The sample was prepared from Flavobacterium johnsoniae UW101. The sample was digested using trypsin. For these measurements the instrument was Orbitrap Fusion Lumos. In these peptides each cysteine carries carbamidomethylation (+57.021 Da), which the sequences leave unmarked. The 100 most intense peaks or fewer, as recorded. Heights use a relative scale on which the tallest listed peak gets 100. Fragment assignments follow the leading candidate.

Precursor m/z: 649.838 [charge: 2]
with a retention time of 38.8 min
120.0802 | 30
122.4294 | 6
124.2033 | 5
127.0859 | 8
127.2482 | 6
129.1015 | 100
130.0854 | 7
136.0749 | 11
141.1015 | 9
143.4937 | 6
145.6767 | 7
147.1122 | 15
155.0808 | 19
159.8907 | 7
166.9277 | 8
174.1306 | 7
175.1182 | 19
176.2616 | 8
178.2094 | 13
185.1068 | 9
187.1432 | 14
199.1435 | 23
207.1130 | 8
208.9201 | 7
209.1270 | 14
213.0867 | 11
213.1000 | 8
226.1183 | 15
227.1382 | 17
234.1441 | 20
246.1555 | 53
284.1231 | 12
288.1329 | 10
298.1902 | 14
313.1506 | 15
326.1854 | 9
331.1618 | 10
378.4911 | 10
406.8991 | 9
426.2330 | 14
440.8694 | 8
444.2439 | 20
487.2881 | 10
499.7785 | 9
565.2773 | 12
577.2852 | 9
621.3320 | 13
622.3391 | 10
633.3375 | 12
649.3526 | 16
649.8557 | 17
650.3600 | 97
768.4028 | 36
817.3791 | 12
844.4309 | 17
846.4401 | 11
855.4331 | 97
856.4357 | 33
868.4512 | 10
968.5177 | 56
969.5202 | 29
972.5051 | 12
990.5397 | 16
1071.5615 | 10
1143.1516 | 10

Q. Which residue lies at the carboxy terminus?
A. R = arginine.

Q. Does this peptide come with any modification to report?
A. Modifications to report: none.

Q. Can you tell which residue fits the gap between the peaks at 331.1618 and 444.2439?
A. The separation is 113.0821, consistent with leucine or isoleucine (L/I) at residue mass 113.0841.

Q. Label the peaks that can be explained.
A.
| m/z | ion |
|---|---|
| 175.1182 | y1 +R |
| 246.1555 | y2 +A |
| 621.3320 | y5 +FLD |
| 768.4028 | y6 +F |
| 855.4331 | y7 +S |
| 968.5177 | y8 +L |
| 331.1618 | b3 +SDK |
| 444.2439 | b4 +L |
| 313.1506 | b3-H2O |
| 426.2330 | b4-H2O |
| 120.0802 | Imm-F |
| 622.3391 | y5 13C |
| 856.4357 | y7 13C |
| 969.5202 | y8 13C |

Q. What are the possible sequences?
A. SDKLSFFLDAR, firm

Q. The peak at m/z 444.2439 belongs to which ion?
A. m/z 444.2439 corresponds to b4, i.e. the first 4 residues (SDKL), charge 1+.

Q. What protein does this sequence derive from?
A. TonB-dependent receptor, plug (Fjoh_3179, A5FF33), residues 703 to 713.

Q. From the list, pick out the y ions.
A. y1, y2, y5, y6, y7 and y8.